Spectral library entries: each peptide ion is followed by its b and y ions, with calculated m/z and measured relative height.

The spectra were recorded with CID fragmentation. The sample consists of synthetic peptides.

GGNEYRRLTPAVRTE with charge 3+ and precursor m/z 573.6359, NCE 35
#1 672.37 (rel. 100) [y6]
#2 657.85 (rel. 24) [b12++]
#3 417.20 (rel. 23) [b7++]
#4 608.32 (rel. 22) [b11++]
#5 336.69 (rel. 18) [y6++]
#6 504.28 (rel. 16) [y4]
#7 773.42 (rel. 12) [y7]
#8 886.50 (rel. 10) [y8]
#9 521.80 (rel. 9) [y9++]
#10 473.75 (rel. 5) [b8++]
#11 249.11 (rel. 4) [y2]
#12 677.30 (rel. 4) [b6]
#13 405.21 (rel. 3) [y3]
#14 443.75 (rel. 3) [y8++]
#15 786.42 (rel. 3) [b14++]
#16 599.85 (rel. 3) [y10++]
#17 681.39 (rel. 2) [y11++]
#18 358.14 (rel. 2) [b4]
#19 575.31 (rel. 2) [y5]
#20 387.21 (rel. 1) [y7++]
#21 735.90 (rel. 1) [b13++]
#22 229.09 (rel. 1) [b3]
#23 833.40 (rel. 1) [b7]
#24 745.91 (rel. 1) [y12++]
#25 339.15 (rel. 1) [b6++]
#26 946.49 (rel. 1) [b8]
#27 831.44 (rel. 1) [y14++]
#28 1198.70 (rel. 1) [y10]
#29 252.64 (rel. 1) [y4++]
#30 288.16 (rel. 1) [y5++]
#31 203.11 (rel. 1) [y3++]
#32 1314.69 (rel. 1) [b12]
#33 1144.59 (rel. 1) [b10]
#34 1047.53 (rel. 1) [b9]
#35 1042.60 (rel. 1) [y9]
#36 572.80 (rel. 1) [b10++]

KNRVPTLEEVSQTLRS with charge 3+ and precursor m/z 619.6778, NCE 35
#1 691.37 (rel. 100) [y6]
#2 691.38 (rel. 100) [b12++]
#3 583.83 (rel. 84) [b10++]
#4 534.30 (rel. 48) [b9++]
#5 864.97 (rel. 44) [y15++]
#6 790.44 (rel. 35) [y7]
#7 604.34 (rel. 27) [y5]
#8 476.28 (rel. 25) [y4]
#9 469.77 (rel. 24) [b8++]
#10 919.48 (rel. 19) [y8]
#11 405.25 (rel. 12) [b7++]
#12 876.49 (rel. 12) [b15++]
#13 809.50 (rel. 12) [b7]
#14 798.44 (rel. 12) [b14++]
#15 741.90 (rel. 11) [b13++]
#16 498.31 (rel. 11) [b4]
#17 807.94 (rel. 9) [y14++]
#18 375.24 (rel. 8) [y3]
#19 1048.53 (rel. 7) [y9]
#20 680.36 (rel. 7) [y12++]
#21 627.35 (rel. 7) [b11++]
#22 938.54 (rel. 6) [b8]
#23 262.15 (rel. 5) [y2]
#24 1067.58 (rel. 5) [b9]
#25 595.37 (rel. 4) [b5]
#26 696.42 (rel. 4) [b6]
#27 399.25 (rel. 4) [b3]
#28 581.31 (rel. 4) [y10++]
#29 729.89 (rel. 4) [y13++]
#30 348.71 (rel. 3) [b6++]
#31 524.77 (rel. 3) [y9++]
#32 243.15 (rel. 3) [b2]
#33 395.72 (rel. 3) [y7++]
#34 1166.65 (rel. 2) [b10]
#35 298.19 (rel. 2) [b5++]
#36 1161.61 (rel. 1) [y10]
#37 346.19 (rel. 1) [y6++]
#38 302.67 (rel. 1) [y5++]
#39 1253.68 (rel. 1) [b11]
#40 200.13 (rel. 1) [b3++]
#41 1262.66 (rel. 1) [y11]
#42 1359.71 (rel. 1) [y12]
#43 188.12 (rel. 1) [y3++]
#44 1381.74 (rel. 1) [b12]

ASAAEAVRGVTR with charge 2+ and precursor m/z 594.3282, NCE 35
#1 379.74 (rel. 100) [y7++]
#2 432.26 (rel. 82) [y4]
#3 1013.54 (rel. 62) [b11]
#4 756.40 (rel. 38) [b8]
#5 912.49 (rel. 32) [b10]
#6 175.12 (rel. 17) [y1]
#7 558.81 (rel. 15) [y11++]
#8 515.29 (rel. 12) [y10++]
#9 276.17 (rel. 12) [y2]
#10 479.78 (rel. 11) [y9++]
#11 230.11 (rel. 11) [b3]
#12 507.27 (rel. 11) [b11++]
#13 501.23 (rel. 11) [b6]
#14 430.19 (rel. 9) [b5]
#15 301.15 (rel. 8) [b4]
#16 758.46 (rel. 8) [y7]
#17 375.24 (rel. 6) [y3]
#18 813.42 (rel. 6) [b9]
#19 687.43 (rel. 5) [y6]
#20 588.36 (rel. 4) [y5]
#21 600.30 (rel. 4) [b7]
#22 887.51 (rel. 4) [y8]
#23 444.26 (rel. 3) [y8++]
#24 958.54 (rel. 3) [y9]
#25 344.22 (rel. 2) [y6++]
#26 407.21 (rel. 1) [b9++]
#27 1029.58 (rel. 1) [y10]
#28 378.70 (rel. 1) [b8++]

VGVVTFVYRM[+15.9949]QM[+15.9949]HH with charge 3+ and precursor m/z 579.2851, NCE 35
#1 740.84 (rel. 100) [y11++]
#2 691.31 (rel. 86) [y10++]
#3 818.89 (rel. 51) [y13++]
#4 790.38 (rel. 33) [y12++]
#5 790.89 (rel. 33) [b13++]
#6 640.79 (rel. 33) [y9++]
#7 256.17 (rel. 10) [b3]
#8 567.25 (rel. 8) [y8++]
#9 517.72 (rel. 6) [y7++]
#10 355.23 (rel. 5) [b4]
#11 436.19 (rel. 3) [y6++]
#12 456.28 (rel. 2) [b5]
#13 603.35 (rel. 2) [b6]
#14 715.27 (rel. 1) [y5]
#15 702.42 (rel. 1) [b7]
#16 511.30 (rel. 1) [b9++]
#17 865.48 (rel. 1) [b8]
#18 440.17 (rel. 1) [y3]
#19 358.14 (rel. 1) [y5++]
#20 871.37 (rel. 1) [y6]
#21 1168.62 (rel. 1) [b10]
#22 293.14 (rel. 1) [y2]
#23 284.62 (rel. 1) [y4++]

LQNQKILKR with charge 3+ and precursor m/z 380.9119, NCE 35
#1 450.29 (rel. 100) [y7++]
#2 514.32 (rel. 18) [y8++]
#3 242.15 (rel. 11) [b2]
#4 416.30 (rel. 8) [y3]
#5 363.22 (rel. 6) [b6++]
#6 175.12 (rel. 5) [y1]
#7 303.21 (rel. 5) [y2]
#8 529.38 (rel. 4) [y4]
#9 265.19 (rel. 2) [y4++]
#10 484.25 (rel. 2) [b4]
#11 329.24 (rel. 2) [y5++]
#12 393.27 (rel. 1) [y6++]
#13 657.48 (rel. 1) [y5]
#14 725.43 (rel. 1) [b6]
#15 612.35 (rel. 1) [b5]
#16 356.19 (rel. 1) [b3]
#17 306.68 (rel. 1) [b5++]
#18 838.51 (rel. 1) [b7]
#19 152.11 (rel. 1) [y2++]
#20 785.54 (rel. 1) [y6]
#21 899.58 (rel. 1) [y7]
#22 966.61 (rel. 1) [b8]

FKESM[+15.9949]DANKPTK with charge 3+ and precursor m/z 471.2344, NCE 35
#1 568.77 (rel. 100) [y10++]
#2 632.81 (rel. 40) [y11++]
#3 633.30 (rel. 40) [b11++]
#4 504.24 (rel. 29) [y9++]
#5 329.70 (rel. 29) [y6++]
#6 276.17 (rel. 20) [b2]
#7 587.35 (rel. 18) [y5]
#8 345.21 (rel. 18) [y3]
#9 754.31 (rel. 14) [b6]
#10 377.66 (rel. 8) [b6++]
#11 405.21 (rel. 7) [b3]
#12 658.39 (rel. 6) [y6]
#13 773.42 (rel. 5) [y7]
#14 387.21 (rel. 4) [y7++]
#15 413.18 (rel. 3) [b7++]
#16 147.11 (rel. 2) [y1]
#17 939.39 (rel. 2) [b8]
#18 294.18 (rel. 2) [y5++]
#19 639.28 (rel. 2) [b5]
#20 825.34 (rel. 2) [b7]
#21 582.77 (rel. 2) [b10++]
#22 248.16 (rel. 2) [y2]
#23 492.25 (rel. 1) [b4]
#24 534.24 (rel. 1) [b9++]
#25 1067.48 (rel. 1) [b9]
#26 920.45 (rel. 1) [y8]
#27 473.31 (rel. 1) [y4]
#28 237.16 (rel. 1) [y4++]
#29 1007.48 (rel. 1) [y9]
#30 1136.53 (rel. 1) [y10]
#31 203.11 (rel. 1) [b3++]
#32 173.11 (rel. 1) [y3++]

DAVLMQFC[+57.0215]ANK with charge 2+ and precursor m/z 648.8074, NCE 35
#1 1011.48 (rel. 100) [y8]
#2 898.39 (rel. 88) [y7]
#3 639.29 (rel. 69) [y5]
#4 767.35 (rel. 65) [y6]
#5 530.26 (rel. 51) [b5]
#6 286.14 (rel. 48) [b3]
#7 492.22 (rel. 47) [y4]
#8 399.22 (rel. 47) [b4]
#9 805.39 (rel. 46) [b7]
#10 555.78 (rel. 43) [y9++]
#11 1036.46 (rel. 30) [b9]
#12 965.42 (rel. 26) [b8]
#13 658.32 (rel. 23) [b6]
#14 1150.50 (rel. 22) [b10]
#15 506.24 (rel. 21) [y8++]
#16 332.19 (rel. 16) [y3]
#17 261.16 (rel. 13) [y2]
#18 187.07 (rel. 6) [b2]
#19 1110.54 (rel. 3) [y9]
#20 591.29 (rel. 2) [y10++]
#21 449.70 (rel. 1) [y7++]
#22 1181.58 (rel. 1) [y10]
#23 320.15 (rel. 1) [y5++]

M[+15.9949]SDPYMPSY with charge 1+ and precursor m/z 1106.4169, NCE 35
#1 741.26 (rel. 100) [b6]
#2 757.32 (rel. 14) [y6]
#3 925.34 (rel. 6) [b8]
#4 610.22 (rel. 6) [b5]
#5 497.21 (rel. 4) [y4]
#6 366.17 (rel. 4) [y3]
#7 872.35 (rel. 3) [y7]
#8 838.31 (rel. 2) [b7]
#9 350.10 (rel. 1) [b3]
#10 447.15 (rel. 1) [b4]
#11 660.27 (rel. 1) [y5]
#12 959.38 (rel. 1) [y8]

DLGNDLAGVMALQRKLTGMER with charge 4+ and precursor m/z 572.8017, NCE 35
#1 687.36 (rel. 100) [y19+++]
#2 229.12 (rel. 8) [b2]
#3 593.27 (rel. 2) [y5]
#4 795.43 (rel. 2) [y14++]
#5 559.81 (rel. 2) [y9++]
#6 830.95 (rel. 1) [y15++]
#7 717.39 (rel. 1) [y12++]
#8 400.18 (rel. 1) [b4]
#9 651.87 (rel. 1) [y11++]
#10 286.14 (rel. 1) [b3]
#11 515.21 (rel. 1) [b5]
#12 706.36 (rel. 1) [y6]
#13 725.06 (rel. 1) [y20+++]
#14 478.60 (rel. 1) [y12+++]
#15 511.62 (rel. 1) [y13+++]
#16 616.35 (rel. 1) [y10++]
#17 628.29 (rel. 1) [b6]
#18 945.01 (rel. 1) [y17++]
#19 528.28 (rel. 1) [b15+++]
#20 887.49 (rel. 1) [y16++]
#21 435.20 (rel. 1) [y3]
#22 492.22 (rel. 1) [y4]
#23 699.33 (rel. 1) [b7]
#24 495.78 (rel. 1) [y8++]
#25 705.36 (rel. 1) [b20+++]
#26 766.92 (rel. 1) [y13++]
#27 618.67 (rel. 1) [b18+++]
#28 756.35 (rel. 1) [b8]
#29 175.12 (rel. 1) [y1]
#30 855.42 (rel. 1) [b9]
#31 791.92 (rel. 1) [b15++]
#32 353.68 (rel. 1) [y6++]
#33 834.45 (rel. 1) [y7]
#34 373.54 (rel. 1) [y9+++]
#35 599.66 (rel. 1) [b17+++]
#36 565.98 (rel. 1) [b16+++]
#37 417.73 (rel. 1) [y7++]
#38 304.16 (rel. 1) [y2]
#39 411.24 (rel. 1) [y10+++]
#40 727.87 (rel. 1) [b14++]
#41 1057.50 (rel. 1) [b11]
#42 1057.54 (rel. 1) [b20++]
#43 278.82 (rel. 1) [y7+++]
#44 297.14 (rel. 1) [y5++]
#45 246.62 (rel. 1) [y4++]
#46 848.46 (rel. 1) [b16++]
#47 1170.58 (rel. 1) [b12]
#48 1087.08 (rel. 1) [y20++]
#49 218.10 (rel. 1) [y3++]
#50 1454.74 (rel. 1) [b14]

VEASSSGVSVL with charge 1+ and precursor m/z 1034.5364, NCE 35
#1 903.44 (rel. 100) [b10]
#2 717.34 (rel. 65) [b8]
#3 806.43 (rel. 38) [y9]
#4 804.37 (rel. 27) [b9]
#5 735.39 (rel. 22) [y8]
#6 618.27 (rel. 14) [b7]
#7 561.25 (rel. 5) [b6]
#8 561.32 (rel. 5) [y6]
#9 474.22 (rel. 4) [b5]
#10 474.29 (rel. 4) [y5]
#11 417.27 (rel. 4) [y4]
#12 648.36 (rel. 3) [y7]
#13 387.19 (rel. 3) [b4]
#14 935.47 (rel. 1) [y10]

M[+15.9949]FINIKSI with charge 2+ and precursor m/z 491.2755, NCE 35
#1 635.32 (rel. 100) [b5]
#2 574.36 (rel. 91) [y5]
#3 687.44 (rel. 90) [y6]
#4 408.20 (rel. 81) [b3]
#5 460.31 (rel. 80) [y4]
#6 347.23 (rel. 79) [y3]
#7 295.11 (rel. 43) [b2]
#8 219.13 (rel. 41) [y2]
#9 763.42 (rel. 33) [b6]
#10 425.73 (rel. 28) [b7++]
#11 850.45 (rel. 23) [b7]
#12 522.24 (rel. 22) [b4]
#13 417.76 (rel. 11) [y7++]
#14 834.51 (rel. 9) [y7]
#15 382.21 (rel. 7) [b6++]
#16 344.22 (rel. 7) [y6++]

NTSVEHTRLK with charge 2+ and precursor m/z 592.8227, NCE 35
#1 783.45 (rel. 100) [y6]
#2 654.40 (rel. 88) [y5]
#3 535.80 (rel. 88) [y9++]
#4 517.35 (rel. 85) [y4]
#5 1038.53 (rel. 81) [b9]
#6 463.23 (rel. 73) [b8++]
#7 485.28 (rel. 71) [y8++]
#8 969.55 (rel. 70) [y8]
#9 519.77 (rel. 67) [b9++]
#10 925.45 (rel. 63) [b8]
#11 531.24 (rel. 48) [b5]
#12 216.10 (rel. 44) [b2]
#13 260.20 (rel. 38) [y2]
#14 882.52 (rel. 36) [y7]
#15 668.30 (rel. 35) [b6]
#16 392.23 (rel. 29) [y6++]
#17 416.30 (rel. 26) [y3]
#18 385.18 (rel. 17) [b7++]
#19 769.35 (rel. 17) [b7]
#20 402.20 (rel. 12) [b4]
#21 303.13 (rel. 12) [b3]
#22 1070.60 (rel. 6) [y9]

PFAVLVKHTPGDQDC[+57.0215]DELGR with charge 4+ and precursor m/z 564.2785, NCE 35
#1 502.60 (rel. 100) [b14+++]
#2 589.29 (rel. 63) [y5]
#3 555.94 (rel. 61) [b15+++]
#4 594.28 (rel. 43) [b16+++]
#5 474.27 (rel. 38) [y4]
#6 345.22 (rel. 35) [y3]
#7 637.30 (rel. 35) [b17+++]
#8 631.26 (rel. 34) [y11++]
#9 631.85 (rel. 34) [b12++]
#10 753.39 (rel. 32) [b14++]
#11 421.57 (rel. 30) [b12+++]
#12 496.71 (rel. 26) [y8++]
#13 497.30 (rel. 26) [b9++]
#14 749.32 (rel. 24) [y6]
#15 464.25 (rel. 21) [b13+++]
#16 232.14 (rel. 19) [y2]
#17 955.44 (rel. 16) [b17++]
#18 375.17 (rel. 15) [y6++]
#19 750.31 (rel. 12) [y13++]
#20 864.35 (rel. 12) [y7]
#21 695.88 (rel. 12) [b13++]
#22 670.66 (rel. 11) [y18+++]
#23 528.32 (rel. 10) [b5]
#24 890.92 (rel. 9) [b16++]
#25 432.68 (rel. 8) [y7++]
#26 833.41 (rel. 7) [b15++]
#27 627.39 (rel. 6) [b6]
#28 245.13 (rel. 6) [b2]
#29 415.23 (rel. 5) [b4]
#30 500.54 (rel. 4) [y13+++]
#31 892.54 (rel. 4) [b8]
#32 554.22 (rel. 4) [y9++]
#33 993.59 (rel. 3) [b9]
#34 175.12 (rel. 3) [y1]
#35 543.24 (rel. 3) [y14+++]
#36 316.17 (rel. 3) [b3]
#37 295.15 (rel. 2) [y5++]
#38 574.33 (rel. 2) [b11++]
#39 582.73 (rel. 2) [y10++]
#40 383.23 (rel. 2) [b11+++]
#41 755.48 (rel. 2) [b7]
#42 446.77 (rel. 2) [b8++]
#43 681.78 (rel. 2) [y12++]
#44 992.41 (rel. 2) [y8]
#45 613.96 (rel. 2) [y16+++]
#46 646.98 (rel. 1) [y17+++]
#47 545.82 (rel. 1) [b10++]
#48 237.64 (rel. 1) [y4++]
#49 694.00 (rel. 1) [b19+++]
#50 173.12 (rel. 1) [y3++]
#51 364.22 (rel. 1) [b10+++]
#52 1107.44 (rel. 1) [y9]
#53 1040.49 (rel. 1) [b19++]
#54 298.18 (rel. 1) [b8+++]
#55 863.89 (rel. 1) [y15++]
#56 378.24 (rel. 1) [b7++]
#57 1005.49 (rel. 1) [y18++]
#58 1262.69 (rel. 1) [b12]
#59 920.44 (rel. 1) [y16++]
#60 1164.46 (rel. 1) [y10]
#61 1011.98 (rel. 1) [b18++]
#62 1090.64 (rel. 1) [b10]
#63 1147.66 (rel. 1) [b11]
#64 1362.56 (rel. 1) [y12]

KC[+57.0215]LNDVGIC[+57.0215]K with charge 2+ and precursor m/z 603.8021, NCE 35
#1 1078.50 (rel. 100) [y9]
#2 576.32 (rel. 85) [y5]
#3 631.29 (rel. 56) [b5]
#4 918.47 (rel. 47) [y8]
#5 900.46 (rel. 36) [b8]
#6 307.14 (rel. 32) [y2]
#7 477.25 (rel. 30) [y4]
#8 805.39 (rel. 30) [y7]
#9 787.38 (rel. 23) [b7]
#10 420.23 (rel. 17) [y3]
#11 1060.49 (rel. 15) [b9]
#12 730.36 (rel. 13) [b6]
#13 691.34 (rel. 12) [y6]
#14 289.13 (rel. 12) [b2]
#15 539.75 (rel. 10) [y9++]
#16 402.22 (rel. 5) [b3]
#17 516.26 (rel. 2) [b4]
#18 403.20 (rel. 1) [y7++]
#19 459.74 (rel. 1) [y8++]
#20 450.73 (rel. 1) [b8++]
#21 288.66 (rel. 1) [y5++]
#22 365.68 (rel. 1) [b6++]
#23 346.18 (rel. 1) [y6++]
#24 316.15 (rel. 1) [b5++]